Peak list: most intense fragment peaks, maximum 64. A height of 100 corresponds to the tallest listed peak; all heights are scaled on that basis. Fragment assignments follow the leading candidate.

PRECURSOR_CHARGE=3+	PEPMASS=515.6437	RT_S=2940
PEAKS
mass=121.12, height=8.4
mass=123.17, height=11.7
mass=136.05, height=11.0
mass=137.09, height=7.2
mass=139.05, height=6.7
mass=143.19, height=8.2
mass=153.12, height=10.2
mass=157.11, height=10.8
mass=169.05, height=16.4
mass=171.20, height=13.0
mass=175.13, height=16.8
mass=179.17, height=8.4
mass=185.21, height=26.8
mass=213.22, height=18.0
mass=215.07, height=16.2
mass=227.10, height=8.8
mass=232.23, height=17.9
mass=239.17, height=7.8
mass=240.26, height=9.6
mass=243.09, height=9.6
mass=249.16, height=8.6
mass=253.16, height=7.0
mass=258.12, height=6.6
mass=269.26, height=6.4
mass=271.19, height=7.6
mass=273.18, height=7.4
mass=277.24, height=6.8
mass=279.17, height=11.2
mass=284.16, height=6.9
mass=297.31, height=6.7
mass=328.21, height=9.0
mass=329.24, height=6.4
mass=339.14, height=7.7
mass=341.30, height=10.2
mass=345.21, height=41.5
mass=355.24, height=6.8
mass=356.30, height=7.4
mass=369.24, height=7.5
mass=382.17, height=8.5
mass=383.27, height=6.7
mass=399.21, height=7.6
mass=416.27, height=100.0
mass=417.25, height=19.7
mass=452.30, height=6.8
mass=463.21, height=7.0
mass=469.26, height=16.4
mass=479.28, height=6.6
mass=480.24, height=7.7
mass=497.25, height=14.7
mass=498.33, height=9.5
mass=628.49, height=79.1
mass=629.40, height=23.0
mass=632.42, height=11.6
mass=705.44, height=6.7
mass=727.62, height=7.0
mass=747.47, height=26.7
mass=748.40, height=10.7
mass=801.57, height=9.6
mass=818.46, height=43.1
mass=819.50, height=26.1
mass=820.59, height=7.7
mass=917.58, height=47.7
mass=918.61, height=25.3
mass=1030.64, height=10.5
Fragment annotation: Y immonium 136.05; y1-H2O 157.11; y1 175.13; y2-NH3 or a2 215.07; y2 232.23; b2 243.09; y5^2+ 258.12; y3-NH3 or a3 328.21; b3-NH3 339.14; y3 345.21; b3 356.30; y4 416.27; y4 13C 417.25; b4-NH3 452.30; b4 469.26; y5-H2O 497.25; y6 628.49; y6 13C 629.40; b5 632.42; y7 727.62; b6 747.47; b6 13C 748.40; b7 818.46; b7 13C 819.50; b8 917.58; b8 13C 918.61; b9 1030.64
Sequences that fit: {"KNILYDAVLVAIGR": "99%"}
Modified residues: none; Elemental formula: C71H121N19O19; Calculated mass: 1543.9086 Da; Error: +0.4 ppm; Backbone bonds with an ion: 12 of 13; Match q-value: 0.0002; Protein match: Dihydrolipoyl dehydrogenase (lpdA, P57303); Residues the ladder does not order: K1-N2

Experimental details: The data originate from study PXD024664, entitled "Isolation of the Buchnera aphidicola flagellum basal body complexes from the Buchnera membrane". Material from Buchnera aphidicola str. APS (Acyrthosiphon pisum) was analysed. Conditions of this sample: strain: APS (symbiont of Acyrthosiphon pisum); material: Buchnera cells isolated from pea aphids; host: Acyrthosiphon pisum line LSR1, 4th instar. Digestion was done with trypsin. The instrument in this experiment was Orbitrap Fusion. Expect fragment mass errors of up to 0.5 m/z.